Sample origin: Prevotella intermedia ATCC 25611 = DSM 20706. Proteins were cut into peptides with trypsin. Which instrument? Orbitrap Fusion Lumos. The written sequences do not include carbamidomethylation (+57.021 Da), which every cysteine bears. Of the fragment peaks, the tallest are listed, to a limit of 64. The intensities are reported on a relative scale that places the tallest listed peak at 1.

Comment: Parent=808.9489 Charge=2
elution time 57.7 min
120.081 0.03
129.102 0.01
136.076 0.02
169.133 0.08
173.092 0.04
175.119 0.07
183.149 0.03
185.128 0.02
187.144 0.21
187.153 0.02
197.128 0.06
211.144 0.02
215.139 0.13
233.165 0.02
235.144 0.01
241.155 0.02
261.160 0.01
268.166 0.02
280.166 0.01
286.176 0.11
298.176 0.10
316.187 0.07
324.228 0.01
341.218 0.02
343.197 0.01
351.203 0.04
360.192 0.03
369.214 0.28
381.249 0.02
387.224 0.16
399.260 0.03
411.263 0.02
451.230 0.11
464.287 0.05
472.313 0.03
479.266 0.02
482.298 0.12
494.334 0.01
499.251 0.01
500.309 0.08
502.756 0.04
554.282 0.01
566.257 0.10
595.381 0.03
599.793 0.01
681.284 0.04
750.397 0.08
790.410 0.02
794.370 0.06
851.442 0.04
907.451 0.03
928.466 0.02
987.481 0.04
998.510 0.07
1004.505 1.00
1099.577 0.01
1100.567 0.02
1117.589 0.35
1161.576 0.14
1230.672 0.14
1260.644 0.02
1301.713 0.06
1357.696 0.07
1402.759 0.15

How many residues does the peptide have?
A total of 14 residues.

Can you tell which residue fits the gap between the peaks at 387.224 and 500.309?
Peak-to-peak difference 113.085; matches leucine or isoleucine (L/I), residue mass 113.084.

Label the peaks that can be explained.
{"y1": 175.12, "y3": 451.23, "y4": 566.26, "y5": 681.28, "y6": 794.37, "y7": 907.45, "y8": 1004.51, "y8^2": 502.76, "y9": 1117.59, "y10": 1230.67, "y11": 1301.71, "y12": 1402.76, "b2": 215.14, "b3": 316.19, "b4": 387.22, "b5": 500.31, "y8-NH3": 987.48, "y9-H2O": 1099.58, "y9-NH3": 1100.57, "b2-H2O": 197.13, "b3-H2O": 298.18, "b4-H2O": 369.21, "b5-H2O": 482.30, "b6-H2O": 595.38, "a2": 187.14, "a5": 472.31, "int. TA": 173.09, "int. LP-CO": 183.15, "int. AI": 185.13, "int. LP": 211.14, "int. ITA-H2O": 268.17, "int. ITA": 286.18, "int. ILP": 324.23, "int. ITAI": 399.26, "int. PILDD": 554.28, "imm. F": 120.08}

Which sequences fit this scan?
TITAILPILDDFER
P(correct): 99%
Likely interfering peptide: FIPVYFTPLMFSR (2+, m/z 809.43): b2 261.16, y6 750.40, y7 851.44, y8 998.51, y9 1161.58, y10 1260.64, y11 1357.70